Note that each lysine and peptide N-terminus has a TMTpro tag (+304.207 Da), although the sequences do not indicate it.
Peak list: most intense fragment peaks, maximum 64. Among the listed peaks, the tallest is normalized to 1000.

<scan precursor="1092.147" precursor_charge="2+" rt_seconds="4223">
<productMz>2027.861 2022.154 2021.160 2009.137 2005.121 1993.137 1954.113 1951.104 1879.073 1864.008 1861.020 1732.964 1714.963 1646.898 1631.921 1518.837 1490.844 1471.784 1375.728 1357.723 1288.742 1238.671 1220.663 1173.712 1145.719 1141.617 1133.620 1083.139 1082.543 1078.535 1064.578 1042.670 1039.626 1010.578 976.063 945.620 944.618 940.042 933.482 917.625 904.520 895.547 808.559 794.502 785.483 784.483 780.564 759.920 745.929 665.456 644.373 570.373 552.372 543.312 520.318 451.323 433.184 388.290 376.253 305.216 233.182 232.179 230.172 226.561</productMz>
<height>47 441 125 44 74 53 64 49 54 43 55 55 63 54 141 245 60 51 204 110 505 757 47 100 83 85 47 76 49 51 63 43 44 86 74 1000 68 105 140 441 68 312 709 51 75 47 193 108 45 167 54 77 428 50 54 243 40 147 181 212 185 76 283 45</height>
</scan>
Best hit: AKHPMDTEITK
Certainty: very high
Mods: only the fixed ones
Chemical formula: C78[13C]21H166N18[15N]6O27S
Calculated monoisotopic mass: 2182.2602 Da
Matched intensity: 70%
Neutral mass: 2182.279 Da
Matched peaks: y1+ (451.32); y2+ (552.37); y3+ (665.46); y4+ (794.50); y5+ (895.55); y6+ (1010.58); y7+ (1141.62); y8+ (1238.67); y9+ (1375.73); y10++ (904.52); b1+ (376.25); b2+ (808.56); b3+ (945.62); b4+ (1042.67); b5+ (1173.71); b6+ (1288.74); b8+ (1518.84); b8++ (759.92); b9+ (1631.92); b10+ (1732.96); y8-H2O+ (1220.66); y9-H2O+ (1357.72); b10-H2O+ (1714.96); a2+ (780.56); a3+ (917.63); a5+ (1145.72); a8+ (1490.84); p-H2O++ (1083.14); internal-KH (570.37); tag ion (305.22)

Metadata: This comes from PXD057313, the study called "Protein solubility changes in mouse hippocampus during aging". The sample comes from Mus musculus. Recorded for this sample: run type: fraction series; material: hippocampus; fraction: 6. Digestion of the proteins employed trypsin. The instrument in this experiment was Orbitrap Exploris 480; ions were fragmented by HCD.